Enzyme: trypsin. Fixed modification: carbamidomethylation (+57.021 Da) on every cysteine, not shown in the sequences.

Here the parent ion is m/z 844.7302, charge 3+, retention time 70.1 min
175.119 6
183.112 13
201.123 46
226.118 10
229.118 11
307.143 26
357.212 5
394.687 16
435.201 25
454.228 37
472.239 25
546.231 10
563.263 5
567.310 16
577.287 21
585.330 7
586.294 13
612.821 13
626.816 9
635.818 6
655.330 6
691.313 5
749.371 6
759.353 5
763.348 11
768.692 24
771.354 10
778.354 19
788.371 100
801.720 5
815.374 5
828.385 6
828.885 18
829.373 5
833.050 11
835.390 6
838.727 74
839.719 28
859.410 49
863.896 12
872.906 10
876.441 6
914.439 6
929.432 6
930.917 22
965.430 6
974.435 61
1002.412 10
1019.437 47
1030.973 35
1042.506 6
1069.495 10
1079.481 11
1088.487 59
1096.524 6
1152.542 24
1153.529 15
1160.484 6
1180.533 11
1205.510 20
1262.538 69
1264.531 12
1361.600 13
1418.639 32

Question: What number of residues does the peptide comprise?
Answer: Residues: 23.

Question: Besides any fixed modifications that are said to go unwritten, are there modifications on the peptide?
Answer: Nope.

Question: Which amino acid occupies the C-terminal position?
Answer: Lysine [K].

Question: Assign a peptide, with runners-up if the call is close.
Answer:
  EVKDISGFTHGVGWCAPQQGACK 99%

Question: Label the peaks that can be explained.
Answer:
307.143  y2
435.201  y4
563.263  y5
691.313  y6
788.371  y7
394.687  y7++
859.410  y8
1019.437  y9
1205.510  y10
1262.538  y11
1361.600  y12
1418.639  y13
778.354  y14++
828.885  y15++
930.917  y17++
974.435  y18++
1030.973  y19++
1088.487  y20++
1152.542  y21++
768.692  y21+++
801.720  y22+++
229.118  b2
357.212  b3
472.239  b4
585.330  b5
876.441  b8
586.294  b11++
635.818  b12++
872.906  b16++
546.231  y5-NH3
771.354  y7-NH3
1002.412  y9-NH3
965.430  y18-H2O++
1079.481  y20-H2O++
454.228  b4-H2O
567.310  b5-H2O
655.330  b6-NH3
1096.524  b10-H2O
577.287  b11-H2O++
626.816  b12-H2O++
828.385  b15-H2O++
863.896  b16-H2O++
1069.495  b20-NH3++
201.123  a2
838.727  parent-H2O+++
226.118  internal PQ